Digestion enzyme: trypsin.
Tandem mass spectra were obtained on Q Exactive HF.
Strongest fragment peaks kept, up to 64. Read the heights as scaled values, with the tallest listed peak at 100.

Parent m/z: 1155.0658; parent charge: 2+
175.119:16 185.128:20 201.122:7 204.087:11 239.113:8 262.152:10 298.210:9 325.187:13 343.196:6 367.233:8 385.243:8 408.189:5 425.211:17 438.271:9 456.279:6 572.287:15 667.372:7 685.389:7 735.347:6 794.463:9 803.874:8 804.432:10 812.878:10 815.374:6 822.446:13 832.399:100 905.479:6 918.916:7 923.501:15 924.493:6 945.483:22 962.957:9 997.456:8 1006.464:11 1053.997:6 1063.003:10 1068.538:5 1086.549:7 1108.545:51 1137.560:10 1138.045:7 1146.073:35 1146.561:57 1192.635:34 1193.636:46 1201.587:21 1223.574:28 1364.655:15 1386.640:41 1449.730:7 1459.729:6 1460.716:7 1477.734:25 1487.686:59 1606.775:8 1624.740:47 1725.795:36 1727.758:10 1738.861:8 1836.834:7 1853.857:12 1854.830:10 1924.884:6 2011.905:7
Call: ALLSAQTHTYDYLPYFYSR, 99%
Mods: none | Molecular formula: C109H153N25O31 | Precursor error: +0.3 ppm | Share of listed intensity explained: 83% | Cleavages seen: 17 of 18 | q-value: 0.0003 | Neutral mass: 2308.117 Da
Peak annotations:
m/z 175.119: y1
m/z 262.152: y2
m/z 425.211: y3
m/z 572.287: y4
m/z 735.347: y5
m/z 832.399: y6
m/z 945.483: y7
m/z 1108.545: y8
m/z 1223.574: y9
m/z 1386.640: y10
m/z 1487.686: y11
m/z 1624.740: y12
m/z 812.878: y12++
m/z 1725.795: y13
m/z 1853.857: y14
m/z 1924.884: y15
m/z 962.957: y15++
m/z 2011.905: y16
m/z 1006.464: y16++
m/z 1063.003: y17++
m/z 185.128: b2
m/z 298.210: b3
m/z 385.243: b4
m/z 456.279: b5
m/z 685.389: b7
m/z 822.446: b8
m/z 923.501: b9
m/z 1086.549: b10
m/z 1201.587: b11
m/z 1364.655: b12
m/z 1477.734: b13
m/z 408.189: y3-NH3
m/z 815.374: y6-NH3
m/z 803.874: y12-H2O++
m/z 1836.834: y14-NH3
m/z 918.916: y14-NH3++
m/z 997.456: y16-H2O++
m/z 1053.997: y17-H2O++
m/z 367.233: b4-H2O
m/z 438.271: b5-H2O
m/z 667.372: b7-H2O
m/z 804.432: b8-H2O
m/z 905.479: b9-H2O
m/z 1068.538: b10-H2O
m/z 1459.729: b13-H2O
m/z 1460.716: b13-NH3
m/z 1449.730: a13
m/z 1146.073: p-H2O++
m/z 1146.561: p-NH3++
m/z 201.122: LS internal
m/z 239.113: TH internal